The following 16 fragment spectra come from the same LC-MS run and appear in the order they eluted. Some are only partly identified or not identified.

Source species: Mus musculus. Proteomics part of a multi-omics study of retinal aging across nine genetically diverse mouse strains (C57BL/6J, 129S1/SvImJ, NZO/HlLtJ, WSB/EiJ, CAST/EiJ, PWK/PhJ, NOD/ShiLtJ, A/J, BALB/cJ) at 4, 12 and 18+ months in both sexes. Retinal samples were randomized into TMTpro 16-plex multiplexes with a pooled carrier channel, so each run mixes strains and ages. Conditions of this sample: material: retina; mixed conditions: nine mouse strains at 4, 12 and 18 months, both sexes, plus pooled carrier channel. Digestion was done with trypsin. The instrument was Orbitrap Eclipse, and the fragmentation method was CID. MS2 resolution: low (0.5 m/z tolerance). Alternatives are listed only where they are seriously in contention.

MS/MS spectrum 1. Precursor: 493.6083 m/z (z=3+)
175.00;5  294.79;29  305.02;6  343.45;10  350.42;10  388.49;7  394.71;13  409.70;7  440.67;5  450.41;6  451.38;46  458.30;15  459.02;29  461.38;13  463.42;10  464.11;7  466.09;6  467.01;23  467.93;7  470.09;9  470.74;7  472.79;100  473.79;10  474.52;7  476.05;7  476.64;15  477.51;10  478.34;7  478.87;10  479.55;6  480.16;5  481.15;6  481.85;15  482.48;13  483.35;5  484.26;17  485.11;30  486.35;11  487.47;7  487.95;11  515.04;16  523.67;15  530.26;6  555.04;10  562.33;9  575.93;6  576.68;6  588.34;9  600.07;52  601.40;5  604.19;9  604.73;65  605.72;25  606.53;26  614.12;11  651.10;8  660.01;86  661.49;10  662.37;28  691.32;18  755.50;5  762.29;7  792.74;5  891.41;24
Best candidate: (tmtpro)-QEEAEHK(tmtpro)
Probability: 98%
Modifications: a TMTpro tag on the N-terminus and a TMTpro tag on K7; Elemental formula: C51[13C]14H105N13[15N]4O21; Observed mass: 1477.803 Da
Fragment annotation: {"451.38": "y1", "588.34": "y2", "294.79": "y2²⁺", "394.71": "y4²⁺", "523.67": "y6²⁺", "562.33": "b2", "691.32": "b3", "762.29": "b4", "891.41": "b5", "515.04": "b6²⁺ or y6-H2O²⁺", "487.95": "precursor-H2O³⁺"}

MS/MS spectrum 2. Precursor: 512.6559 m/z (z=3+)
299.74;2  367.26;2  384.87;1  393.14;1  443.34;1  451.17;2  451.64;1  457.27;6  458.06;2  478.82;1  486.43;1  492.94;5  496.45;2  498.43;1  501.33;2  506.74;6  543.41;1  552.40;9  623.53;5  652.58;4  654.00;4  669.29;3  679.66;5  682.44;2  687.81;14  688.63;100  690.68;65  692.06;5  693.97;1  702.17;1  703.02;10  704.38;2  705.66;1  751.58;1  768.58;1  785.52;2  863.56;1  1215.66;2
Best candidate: (tmtpro)-RGPAVQATK(tmtpro)
Probability: 90%
Modifications: a TMTpro tag on the N-terminus and a TMTpro tag on K9; Elemental formula: C55[13C]14H120N16[15N]4O18; Observed mass: 1534.946 Da
Fragment annotation: {"552.40": "y2", "623.53": "y3", "785.52": "b5", "457.27": "b6²⁺", "492.94": "b7²⁺", "506.74": "precursor-H2O³⁺"}

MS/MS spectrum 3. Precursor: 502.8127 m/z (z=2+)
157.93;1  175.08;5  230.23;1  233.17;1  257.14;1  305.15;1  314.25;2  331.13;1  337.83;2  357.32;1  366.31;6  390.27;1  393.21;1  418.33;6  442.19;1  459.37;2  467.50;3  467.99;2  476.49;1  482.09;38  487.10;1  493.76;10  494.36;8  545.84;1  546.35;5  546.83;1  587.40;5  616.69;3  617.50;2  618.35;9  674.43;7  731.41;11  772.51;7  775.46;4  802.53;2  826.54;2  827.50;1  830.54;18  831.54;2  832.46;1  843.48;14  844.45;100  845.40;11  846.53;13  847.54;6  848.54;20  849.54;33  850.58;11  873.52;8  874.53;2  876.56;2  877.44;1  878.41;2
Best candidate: (tmtpro)-IAGQVGR
Probability: 40%
Runners-up: (tmtpro)-IAGQVRG [30%]; (tmtpro)-IAGQGVR [5%]
Observed mass: 1003.611 Da
Fragment annotation, assuming the first: {"175.08": "y1", "587.40": "y6", "418.33": "b1", "546.35": "b3", "674.43": "b4", "830.54": "b6", "314.25": "y3-NH3", "802.53": "a6", "493.76": "precursor-H2O²⁺", "831.54": "b6+i"}

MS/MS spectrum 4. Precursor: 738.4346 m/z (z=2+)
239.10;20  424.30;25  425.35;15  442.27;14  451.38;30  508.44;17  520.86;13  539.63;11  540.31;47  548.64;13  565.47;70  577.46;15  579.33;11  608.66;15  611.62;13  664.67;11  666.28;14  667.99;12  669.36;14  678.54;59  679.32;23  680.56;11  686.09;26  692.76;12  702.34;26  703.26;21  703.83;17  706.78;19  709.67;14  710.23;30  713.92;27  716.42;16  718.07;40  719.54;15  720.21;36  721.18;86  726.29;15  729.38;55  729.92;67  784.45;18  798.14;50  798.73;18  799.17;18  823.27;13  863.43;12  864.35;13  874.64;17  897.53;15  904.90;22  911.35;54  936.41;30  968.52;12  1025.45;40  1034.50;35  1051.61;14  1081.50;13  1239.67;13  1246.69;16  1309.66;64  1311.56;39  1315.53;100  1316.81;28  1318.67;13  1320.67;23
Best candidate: (tmtpro)-HHLEFGK(tmtpro)
Probability: 85%
Modifications: a TMTpro tag on the N-terminus and a TMTpro tag on K7; Elemental formula: C56[13C]14H108N14[15N]4O16; Observed mass: 1474.855 Da
Fragment annotation: {"451.38": "y1", "508.44": "y2", "784.45": "y4", "897.53": "y5", "1034.50": "y6", "442.27": "b1", "579.33": "b2", "968.52": "b5", "1025.45": "b6", "729.38": "precursor-H2O²⁺"}

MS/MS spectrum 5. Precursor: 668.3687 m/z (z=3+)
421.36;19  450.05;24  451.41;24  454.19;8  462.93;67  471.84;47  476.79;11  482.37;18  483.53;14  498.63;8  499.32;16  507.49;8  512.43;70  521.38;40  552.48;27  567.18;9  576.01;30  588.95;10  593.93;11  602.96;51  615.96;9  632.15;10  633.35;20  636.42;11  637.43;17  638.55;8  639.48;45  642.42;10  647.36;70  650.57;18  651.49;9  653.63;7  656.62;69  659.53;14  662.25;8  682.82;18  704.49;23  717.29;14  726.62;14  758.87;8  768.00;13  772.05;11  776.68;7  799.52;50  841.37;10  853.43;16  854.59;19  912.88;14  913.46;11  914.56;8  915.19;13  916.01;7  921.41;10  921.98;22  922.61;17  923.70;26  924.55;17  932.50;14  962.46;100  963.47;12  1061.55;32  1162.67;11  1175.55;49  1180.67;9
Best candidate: (tmtpro)-ALTNHTVYC(cam)STK(tmtpro)
Probability: 99%
Modifications: a TMTpro tag on the N-terminus, carbamidomethylation on C9 and a TMTpro tag on K12; Elemental formula: C75[13C]14H145N19[15N]4O26S; Observed mass: 2002.084 Da
Fragment annotation: {"451.41": "y1", "552.48": "y2", "639.48": "y3", "799.52": "y4", "962.46": "y5", "1061.55": "y6", "1162.67": "y7", "650.57": "y8²⁺", "704.49": "b4", "421.36": "b5²⁺", "471.84": "b6²⁺", "521.38": "b7²⁺", "602.96": "b8²⁺", "726.62": "b10²⁺", "462.93": "b6-H2O²⁺", "512.43": "b7-H2O²⁺", "593.93": "b8-H2O²⁺", "768.00": "b11-H2O²⁺", "963.47": "y5+i"}

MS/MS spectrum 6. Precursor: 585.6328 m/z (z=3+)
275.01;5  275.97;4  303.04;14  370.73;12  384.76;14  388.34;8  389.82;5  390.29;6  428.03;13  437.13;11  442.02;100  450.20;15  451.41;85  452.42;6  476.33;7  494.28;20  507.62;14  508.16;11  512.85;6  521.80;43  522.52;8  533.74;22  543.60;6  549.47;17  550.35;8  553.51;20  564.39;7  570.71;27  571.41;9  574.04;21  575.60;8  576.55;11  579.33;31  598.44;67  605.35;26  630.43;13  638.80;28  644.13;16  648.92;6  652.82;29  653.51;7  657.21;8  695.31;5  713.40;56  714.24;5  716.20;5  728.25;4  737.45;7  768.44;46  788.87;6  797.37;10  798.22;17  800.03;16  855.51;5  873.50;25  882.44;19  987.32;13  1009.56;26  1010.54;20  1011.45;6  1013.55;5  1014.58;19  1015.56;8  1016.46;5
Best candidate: (tmtpro)-HYYNC(cam)DFK(tmtpro)
Probability: 99%
Modifications: a TMTpro tag on the N-terminus, carbamidomethylation on C5 and a TMTpro tag on K8; Elemental formula: C68[13C]14H117N15[15N]4O21S; Observed mass: 1753.877 Da
Fragment annotation: {"451.41": "y1", "598.44": "y2", "713.40": "y3", "873.50": "y4", "437.13": "y4²⁺", "494.28": "y5²⁺", "657.21": "y7²⁺", "605.35": "b2", "768.44": "b3", "384.76": "b3²⁺", "882.44": "b4", "442.02": "b4²⁺", "521.80": "b5²⁺", "579.33": "b6²⁺", "652.82": "b7²⁺", "855.51": "y4-H2O", "512.85": "b5-H2O²⁺", "452.42": "y1+i", "714.24": "y3+i"}

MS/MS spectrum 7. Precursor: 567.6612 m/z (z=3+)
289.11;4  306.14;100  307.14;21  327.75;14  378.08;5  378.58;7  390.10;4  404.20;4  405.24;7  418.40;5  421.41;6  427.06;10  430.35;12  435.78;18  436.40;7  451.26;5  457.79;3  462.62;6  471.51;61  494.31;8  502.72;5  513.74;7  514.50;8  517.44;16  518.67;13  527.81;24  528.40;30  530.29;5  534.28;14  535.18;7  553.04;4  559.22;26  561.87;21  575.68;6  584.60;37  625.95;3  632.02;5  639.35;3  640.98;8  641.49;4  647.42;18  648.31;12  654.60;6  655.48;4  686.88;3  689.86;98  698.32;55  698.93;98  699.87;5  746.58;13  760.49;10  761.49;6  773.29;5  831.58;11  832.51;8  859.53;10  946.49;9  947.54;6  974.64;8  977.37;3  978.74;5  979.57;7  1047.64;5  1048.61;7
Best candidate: (tmtpro)-IVHTDALIIDMR
Probability: 99%
Modifications: a TMTpro tag on the N-terminus; Elemental formula: C69[13C]7H130N18[15N]2O21S; Observed mass: 1699.962 Da
Fragment annotation: {"306.14": "y2", "534.28": "y4", "647.42": "y5", "760.49": "y6", "831.58": "y7", "946.49": "y8", "1047.64": "y9", "418.40": "b1", "517.44": "b2", "654.60": "b3", "327.75": "b3²⁺", "435.78": "b5²⁺", "471.51": "b6²⁺", "527.81": "b7²⁺", "584.60": "b8²⁺", "640.98": "b9²⁺", "698.32": "b10²⁺", "404.20": "y3-NH3", "561.87": "precursor-H2O³⁺", "761.49": "y6+i", "947.54": "y8+i"}

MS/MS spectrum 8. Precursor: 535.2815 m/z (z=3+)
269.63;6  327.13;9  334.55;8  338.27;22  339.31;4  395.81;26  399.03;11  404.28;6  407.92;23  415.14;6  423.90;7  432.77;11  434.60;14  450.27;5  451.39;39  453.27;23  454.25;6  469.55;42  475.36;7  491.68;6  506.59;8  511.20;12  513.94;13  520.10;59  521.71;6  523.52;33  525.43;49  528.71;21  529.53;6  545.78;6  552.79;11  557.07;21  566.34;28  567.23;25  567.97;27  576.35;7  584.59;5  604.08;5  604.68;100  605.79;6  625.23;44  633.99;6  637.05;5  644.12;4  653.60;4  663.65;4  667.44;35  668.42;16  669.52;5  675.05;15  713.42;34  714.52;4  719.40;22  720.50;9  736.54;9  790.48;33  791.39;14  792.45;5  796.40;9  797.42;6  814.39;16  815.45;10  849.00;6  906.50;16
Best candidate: (tmtpro)-VAEDAFTLDYR
Probability: 99%
Modifications: a TMTpro tag on the N-terminus; Elemental formula: C66[13C]7H111N15[15N]2O23; Observed mass: 1602.823 Da
Fragment annotation: {"338.27": "y2", "453.27": "y3", "566.34": "y4", "667.44": "y5", "814.39": "y6", "407.92": "y6²⁺", "404.28": "b1", "475.36": "b2", "719.40": "b4", "790.48": "b5", "395.81": "b5²⁺", "469.55": "b6²⁺", "520.10": "b7²⁺", "633.99": "b9²⁺", "796.40": "y6-H2O", "454.25": "y3+i", "668.42": "y5+i", "720.50": "b4+i", "791.39": "b5+i", "815.45": "y6+i"}

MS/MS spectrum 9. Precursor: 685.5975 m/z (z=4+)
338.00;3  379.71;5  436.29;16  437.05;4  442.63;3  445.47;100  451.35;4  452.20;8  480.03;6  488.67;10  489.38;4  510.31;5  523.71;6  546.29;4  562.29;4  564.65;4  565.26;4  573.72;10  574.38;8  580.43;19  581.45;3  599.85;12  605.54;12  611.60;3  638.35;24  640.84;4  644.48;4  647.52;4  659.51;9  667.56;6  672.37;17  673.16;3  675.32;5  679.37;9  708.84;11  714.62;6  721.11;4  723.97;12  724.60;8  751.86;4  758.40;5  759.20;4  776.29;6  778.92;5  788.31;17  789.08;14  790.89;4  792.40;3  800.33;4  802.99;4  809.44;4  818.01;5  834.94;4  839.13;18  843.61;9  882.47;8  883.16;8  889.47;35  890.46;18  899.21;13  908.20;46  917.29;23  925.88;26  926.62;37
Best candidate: (tmtpro)-LQETLSSTEEDPSEPLVQNYR
Probability: 99%
Modifications: a TMTpro tag on the N-terminus; Elemental formula: C111[13C]7H188N28[15N]2O44; Observed mass: 2738.361 Da
Fragment annotation: {"452.20": "y3", "580.43": "y4", "679.37": "y5", "792.40": "y6", "659.51": "y11²⁺", "723.97": "y12²⁺", "788.31": "y13²⁺", "839.13": "y14²⁺", "882.47": "y15²⁺", "546.29": "b2", "675.32": "b3", "562.29": "y4-H2O", "758.40": "b4-H2O", "445.47": "y7²⁺ or b5²⁺", "889.47": "y7 or b5", "925.88": "y16²⁺ or b14²⁺", "581.45": "y4+i"}

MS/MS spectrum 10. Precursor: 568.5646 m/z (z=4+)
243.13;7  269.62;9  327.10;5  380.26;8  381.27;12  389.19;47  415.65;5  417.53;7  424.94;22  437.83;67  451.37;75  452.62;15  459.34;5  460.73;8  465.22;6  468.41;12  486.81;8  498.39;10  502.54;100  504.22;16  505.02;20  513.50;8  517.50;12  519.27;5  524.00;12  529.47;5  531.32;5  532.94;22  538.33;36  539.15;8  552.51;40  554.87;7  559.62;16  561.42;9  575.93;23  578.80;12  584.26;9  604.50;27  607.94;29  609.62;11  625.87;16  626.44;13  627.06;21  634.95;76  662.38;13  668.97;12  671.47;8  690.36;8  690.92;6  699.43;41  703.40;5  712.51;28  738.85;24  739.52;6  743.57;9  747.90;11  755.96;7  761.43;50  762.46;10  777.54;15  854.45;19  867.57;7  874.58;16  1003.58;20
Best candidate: (tmtpro)-EIDVLEFGESAPAASK(tmtpro)
Probability: 99%
Modifications: a TMTpro tag on the N-terminus and a TMTpro tag on K16; Elemental formula: C89[13C]14H165N19[15N]4O33; Observed mass: 2270.229 Da
Fragment annotation: {"451.37": "y1", "538.33": "y2", "777.54": "y5", "389.19": "y5²⁺", "424.94": "y6²⁺", "468.41": "y7²⁺", "532.94": "y8²⁺", "561.42": "y9²⁺", "634.95": "y10²⁺", "699.43": "y11²⁺", "755.96": "y12²⁺", "662.38": "b3", "761.43": "b4", "874.58": "b5", "437.83": "b5²⁺", "1003.58": "b6", "502.54": "b6²⁺", "604.50": "b8²⁺", "668.97": "b9²⁺", "712.51": "b10²⁺", "747.90": "b11²⁺", "867.57": "b14²⁺", "524.00": "y8-H2O²⁺", "552.51": "y9-H2O²⁺", "625.87": "y10-H2O²⁺", "690.36": "y11-H2O²⁺", "703.40": "b10-H2O²⁺", "539.15": "y2+i", "762.46": "b4+i"}

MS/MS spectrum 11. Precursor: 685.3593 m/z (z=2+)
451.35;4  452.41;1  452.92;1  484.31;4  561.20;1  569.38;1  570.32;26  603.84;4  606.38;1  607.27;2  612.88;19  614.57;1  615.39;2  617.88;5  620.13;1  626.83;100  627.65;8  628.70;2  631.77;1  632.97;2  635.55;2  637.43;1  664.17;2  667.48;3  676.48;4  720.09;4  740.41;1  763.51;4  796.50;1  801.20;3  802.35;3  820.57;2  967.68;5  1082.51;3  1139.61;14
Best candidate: (tmtpro)-C(cam)GLQGFDGIV
Probability: 90%
Modifications: a TMTpro tag on the N-terminus and carbamidomethylation on C1; Elemental formula: C54[13C]7H97N13[15N]2O18S; Observed mass: 1368.704 Da
Fragment annotation: {"635.55": "b3", "763.51": "b4", "820.57": "b5", "967.68": "b6", "1082.51": "b7", "1139.61": "b8", "802.35": "b5-H2O", "676.48": "precursor-H2O²⁺"}

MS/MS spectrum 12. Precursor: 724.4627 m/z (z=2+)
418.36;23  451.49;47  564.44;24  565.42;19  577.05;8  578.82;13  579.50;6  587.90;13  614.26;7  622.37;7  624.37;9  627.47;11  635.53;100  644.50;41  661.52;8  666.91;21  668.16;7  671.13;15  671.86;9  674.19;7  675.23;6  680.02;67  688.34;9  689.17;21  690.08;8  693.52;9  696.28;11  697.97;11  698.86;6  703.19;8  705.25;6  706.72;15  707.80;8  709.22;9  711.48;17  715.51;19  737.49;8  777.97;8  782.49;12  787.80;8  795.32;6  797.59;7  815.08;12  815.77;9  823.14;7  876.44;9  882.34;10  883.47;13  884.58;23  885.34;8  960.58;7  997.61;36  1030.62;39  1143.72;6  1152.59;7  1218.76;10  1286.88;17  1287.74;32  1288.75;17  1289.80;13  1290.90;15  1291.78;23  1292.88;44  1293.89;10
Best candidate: (tmtpro)-LFTAFIK(tmtpro)
Probability: 99%
Modifications: a TMTpro tag on the N-terminus and a TMTpro tag on K7; Elemental formula: C59[13C]14H116N10[15N]4O15; Observed mass: 1446.911 Da
Fragment annotation: {"451.49": "y1", "564.44": "y2", "711.48": "y3", "782.49": "y4", "883.47": "y5", "1030.62": "y6", "418.36": "b1", "565.42": "b2", "737.49": "b4", "884.58": "b5", "997.61": "b6", "693.52": "y3-H2O", "715.51": "precursor-H2O²⁺"}

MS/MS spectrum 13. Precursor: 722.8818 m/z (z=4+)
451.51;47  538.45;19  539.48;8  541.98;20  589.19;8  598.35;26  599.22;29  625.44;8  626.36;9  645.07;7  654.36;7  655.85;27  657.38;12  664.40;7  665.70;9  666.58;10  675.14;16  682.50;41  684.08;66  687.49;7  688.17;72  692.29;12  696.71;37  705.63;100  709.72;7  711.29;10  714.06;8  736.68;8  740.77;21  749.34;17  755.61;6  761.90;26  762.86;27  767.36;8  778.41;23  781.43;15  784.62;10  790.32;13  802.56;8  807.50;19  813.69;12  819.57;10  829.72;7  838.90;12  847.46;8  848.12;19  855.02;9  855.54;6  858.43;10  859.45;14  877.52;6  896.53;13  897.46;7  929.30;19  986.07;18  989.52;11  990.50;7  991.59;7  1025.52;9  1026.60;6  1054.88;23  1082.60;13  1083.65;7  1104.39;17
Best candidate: (tmtpro)-YGELEEGIDVLDADGNLVGSSK(tmtpro)
Probability: 99%
Modifications: a TMTpro tag on the N-terminus and a TMTpro tag on K22; Elemental formula: C113[13C]14H204N26[15N]4O45; Observed mass: 2887.498 Da
Fragment annotation: {"451.51": "y1", "538.45": "y2", "625.44": "y3", "682.50": "y4", "781.43": "y5", "684.08": "y11²⁺", "740.77": "y12²⁺", "790.32": "y13²⁺", "847.46": "y14²⁺", "654.36": "b3", "767.36": "b4", "896.53": "b5", "1025.52": "b6", "1082.60": "b7", "705.63": "b10²⁺", "761.90": "b11²⁺", "819.57": "b12²⁺", "855.02": "b13²⁺", "1054.88": "b17²⁺", "1104.39": "b18²⁺", "664.40": "y4-H2O", "877.52": "y6-NH3", "991.59": "y7-NH3", "626.36": "a3 or y10²⁺", "539.48": "y2+i", "897.46": "b5+i", "1026.60": "b6+i", "1083.65": "b7+i"}

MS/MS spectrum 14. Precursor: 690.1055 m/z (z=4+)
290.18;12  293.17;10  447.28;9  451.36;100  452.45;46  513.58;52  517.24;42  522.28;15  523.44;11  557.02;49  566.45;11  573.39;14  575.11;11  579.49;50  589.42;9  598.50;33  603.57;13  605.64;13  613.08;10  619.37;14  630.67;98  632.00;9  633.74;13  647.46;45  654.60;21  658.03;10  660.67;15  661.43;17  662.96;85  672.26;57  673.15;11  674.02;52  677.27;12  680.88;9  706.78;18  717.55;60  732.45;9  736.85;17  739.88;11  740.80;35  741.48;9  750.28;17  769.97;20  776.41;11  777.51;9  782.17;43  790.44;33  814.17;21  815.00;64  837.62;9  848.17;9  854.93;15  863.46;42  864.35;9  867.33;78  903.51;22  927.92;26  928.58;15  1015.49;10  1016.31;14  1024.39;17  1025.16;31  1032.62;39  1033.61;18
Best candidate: (tmtpro)-IVSWLEYESSFSGEEMQK(tmtpro)
Probability: 99%
Modifications: a TMTpro tag on the N-terminus and a TMTpro tag on K18; Elemental formula: C112[13C]14H191N23[15N]4O39S; Observed mass: 2756.393 Da
Fragment annotation: {"451.36": "y1", "579.49": "y2", "290.18": "y2²⁺", "557.02": "y7²⁺", "674.02": "y9²⁺", "717.55": "y10²⁺", "782.17": "y11²⁺", "863.46": "y12²⁺", "927.92": "y13²⁺", "517.24": "b2", "790.44": "b4", "903.51": "b5", "1032.62": "b6", "867.33": "b12²⁺", "1024.39": "b15²⁺", "1033.61": "b6+i"}

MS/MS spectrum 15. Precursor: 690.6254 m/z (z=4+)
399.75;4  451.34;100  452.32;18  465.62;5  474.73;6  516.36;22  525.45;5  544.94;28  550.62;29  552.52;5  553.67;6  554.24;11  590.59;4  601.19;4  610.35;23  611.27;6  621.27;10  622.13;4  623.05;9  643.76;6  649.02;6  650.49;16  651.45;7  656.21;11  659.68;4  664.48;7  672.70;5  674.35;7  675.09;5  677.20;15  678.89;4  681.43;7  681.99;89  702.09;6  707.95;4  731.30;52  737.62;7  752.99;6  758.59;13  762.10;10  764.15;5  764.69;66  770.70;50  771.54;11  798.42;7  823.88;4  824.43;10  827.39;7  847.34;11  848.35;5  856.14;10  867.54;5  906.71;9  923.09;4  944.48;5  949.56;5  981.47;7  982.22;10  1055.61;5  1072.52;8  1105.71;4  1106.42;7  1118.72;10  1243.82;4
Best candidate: (tmtpro)-GGSDPETTGIQIWSEVFTVK(tmtpro)
Probability: 99%
Modifications: a TMTpro tag on the N-terminus and a TMTpro tag on K20; Elemental formula: C112[13C]14H197N25[15N]4O39; Observed mass: 2758.472 Da
Fragment annotation: {"451.34": "y1", "550.62": "y2", "798.42": "y4", "650.49": "y8²⁺", "770.70": "y10²⁺", "827.39": "y11²⁺", "856.14": "y12²⁺", "906.71": "y13²⁺", "621.27": "b4", "847.34": "b6", "1106.42": "b9", "610.35": "b10²⁺", "674.35": "b11²⁺", "731.30": "b12²⁺", "823.88": "b13²⁺", "867.54": "b14²⁺", "981.47": "b16²⁺", "1105.71": "b18²⁺", "762.10": "y10-H2O²⁺", "1118.72": "y17-H2O²⁺", "452.32": "y1+i", "622.13": "b4+i", "848.35": "b6+i"}

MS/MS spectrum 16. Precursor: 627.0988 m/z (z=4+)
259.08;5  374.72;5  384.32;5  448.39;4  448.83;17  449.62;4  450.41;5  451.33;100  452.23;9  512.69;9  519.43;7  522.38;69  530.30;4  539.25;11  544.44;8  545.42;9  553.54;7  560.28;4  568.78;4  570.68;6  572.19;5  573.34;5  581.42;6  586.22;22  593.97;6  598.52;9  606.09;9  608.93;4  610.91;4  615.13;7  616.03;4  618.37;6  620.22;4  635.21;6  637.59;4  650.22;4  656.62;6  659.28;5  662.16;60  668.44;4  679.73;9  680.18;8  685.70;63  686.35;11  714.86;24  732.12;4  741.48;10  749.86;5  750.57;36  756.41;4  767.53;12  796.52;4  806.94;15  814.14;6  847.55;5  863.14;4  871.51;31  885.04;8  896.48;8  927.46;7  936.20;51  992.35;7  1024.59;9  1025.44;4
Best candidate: (tmtpro)-TITFEQFQEALEELAK(tmtpro)
Probability: 99%
Modifications: a TMTpro tag on the N-terminus and a TMTpro tag on K16; Elemental formula: C102[13C]14H183N21[15N]4O35; Observed mass: 2504.366 Da
Fragment annotation: {"451.33": "y1", "522.38": "y2", "519.43": "b2", "767.53": "b4", "896.48": "b5", "448.83": "b5²⁺", "1024.59": "b6", "714.86": "b9²⁺", "750.57": "b10²⁺", "806.94": "b11²⁺", "871.51": "b12²⁺", "936.20": "b13²⁺", "741.48": "y10²⁺ or b10-H2O²⁺", "452.23": "y1+i", "1025.44": "b6+i"}